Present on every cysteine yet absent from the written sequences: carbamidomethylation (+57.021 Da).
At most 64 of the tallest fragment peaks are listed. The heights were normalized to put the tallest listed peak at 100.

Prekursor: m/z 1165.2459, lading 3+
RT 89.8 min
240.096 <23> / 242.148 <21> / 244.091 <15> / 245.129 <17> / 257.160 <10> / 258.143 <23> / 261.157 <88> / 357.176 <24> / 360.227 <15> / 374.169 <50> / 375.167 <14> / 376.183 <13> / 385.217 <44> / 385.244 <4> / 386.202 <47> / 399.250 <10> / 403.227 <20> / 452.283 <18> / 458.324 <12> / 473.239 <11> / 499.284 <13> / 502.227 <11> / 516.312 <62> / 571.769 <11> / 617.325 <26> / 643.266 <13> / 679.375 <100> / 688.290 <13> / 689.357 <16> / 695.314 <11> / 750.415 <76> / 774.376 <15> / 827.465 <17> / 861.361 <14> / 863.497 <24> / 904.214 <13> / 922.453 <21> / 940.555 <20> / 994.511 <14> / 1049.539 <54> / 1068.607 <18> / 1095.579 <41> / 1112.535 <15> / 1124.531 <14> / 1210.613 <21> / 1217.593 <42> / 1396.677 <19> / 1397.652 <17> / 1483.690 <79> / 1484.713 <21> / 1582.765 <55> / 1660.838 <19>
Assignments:
ion	m/z
y3 +QQK	403.23
y4 +L	516.31
y5 +Y	679.38
y6 +A	750.42
y7 +L	863.50
y9 +TM	1095.58
y10 +D	1210.61
y12 +DA	1396.68
y13 +S	1483.69
y14 +V	1582.77
b2 +LF	261.16
b3 +V	360.23
b5 +EQ	617.33
b7 +PL	827.47
b8 +L	940.56
b9 +Q	1068.61
y2-H2O	257.16
y2-NH3	258.14
y3-H2O	385.22
y3-NH3	386.20
y4-NH3	499.28
int(LQ)	242.15
int(PF)	245.13
int(VEQ)	357.18
int(PFE)	374.17
int(FVE)	376.18
int(QPLL)	452.28
int(PFEV)	473.24
Match: LFVEQPLLQNSGPDPFEVSDADTMLAYLQQK
Confidence: 99%
Close rivals: n/a
Modified residues: none | Calculated mass: 3492.7123 Da | Error: +1.0 ppm | Explained intensity: 70% | Backbone bonds with an ion: 16 of 30 | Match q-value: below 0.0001 | Taxon: Phaeodactylum tricornutum | Precursor neutral mass: 3492.716 Da | Residues whose order the peaks leave open: L1-F2, E4-Q5, P6-L7, N10-E17, D20-A21, T23-M24, Q29-K31

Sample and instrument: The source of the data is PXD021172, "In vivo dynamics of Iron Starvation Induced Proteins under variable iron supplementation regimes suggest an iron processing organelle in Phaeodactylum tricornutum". Derived from Phaeodactylum tricornutum. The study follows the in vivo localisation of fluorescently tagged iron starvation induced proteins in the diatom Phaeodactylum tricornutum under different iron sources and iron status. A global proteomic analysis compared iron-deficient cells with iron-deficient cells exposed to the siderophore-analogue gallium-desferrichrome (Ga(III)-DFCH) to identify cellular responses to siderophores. Recorded for this sample: material: cells. Enzyme used for proteolysis: trypsin. Instrument of acquisition: Q Exactive Plus.